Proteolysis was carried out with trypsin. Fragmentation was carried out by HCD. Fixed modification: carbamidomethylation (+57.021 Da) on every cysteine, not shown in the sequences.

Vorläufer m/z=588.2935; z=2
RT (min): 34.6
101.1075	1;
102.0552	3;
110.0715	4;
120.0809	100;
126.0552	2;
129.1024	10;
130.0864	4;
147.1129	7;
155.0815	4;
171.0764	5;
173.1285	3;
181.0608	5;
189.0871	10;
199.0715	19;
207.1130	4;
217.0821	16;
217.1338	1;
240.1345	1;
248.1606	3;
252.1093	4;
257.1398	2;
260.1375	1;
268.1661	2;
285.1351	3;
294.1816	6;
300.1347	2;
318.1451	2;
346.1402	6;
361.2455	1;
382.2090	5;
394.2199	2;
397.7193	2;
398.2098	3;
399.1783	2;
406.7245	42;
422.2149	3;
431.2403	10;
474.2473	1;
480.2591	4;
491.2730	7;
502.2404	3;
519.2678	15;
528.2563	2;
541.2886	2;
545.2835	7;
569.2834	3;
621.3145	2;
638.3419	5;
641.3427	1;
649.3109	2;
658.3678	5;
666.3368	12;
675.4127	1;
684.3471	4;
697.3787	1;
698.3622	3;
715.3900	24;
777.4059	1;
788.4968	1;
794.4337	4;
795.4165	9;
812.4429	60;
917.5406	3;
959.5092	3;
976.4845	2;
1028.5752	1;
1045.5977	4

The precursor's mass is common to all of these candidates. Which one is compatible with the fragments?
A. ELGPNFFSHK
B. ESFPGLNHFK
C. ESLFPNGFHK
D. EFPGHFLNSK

B

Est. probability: 99%
Peak identities: 120.0809 [imm(F)], 812.4429 [y7], 406.7245 [y7²⁺], 715.3900 [y6], 199.0715 [b2-H2O], 217.0821 [b2], 519.2678 [int PGLNH], 666.3368 [int PGLNHF], 431.2403 [y3], 189.0871 [a2], 129.1024 [y1-H2O], 795.4165 [y7-NH3], 147.1129 [y1], 545.2835 [y4], 294.1816 [y2], 346.1402 [b3-H2O], 382.2090 [int PGLN], 658.3678 [y5], 110.0715 [imm(H)], 130.0864 [y1-NH3], 155.0815 [int PG], 252.1093 [int NH], 480.2591 [y8²⁺], 285.1351 [int HF], 102.0552 [a1], 959.5092 [y8], 698.3622 [y6-NH3], 422.2149 [int GLNH], 398.2098 [y7-NH3²⁺], 528.2563 [y4-NH3], 399.1783 [int NHF], 268.1661 [int PGL], 257.1398 [int HF-CO], 101.1075 [imm(K)], 641.3427 [y5-NH3]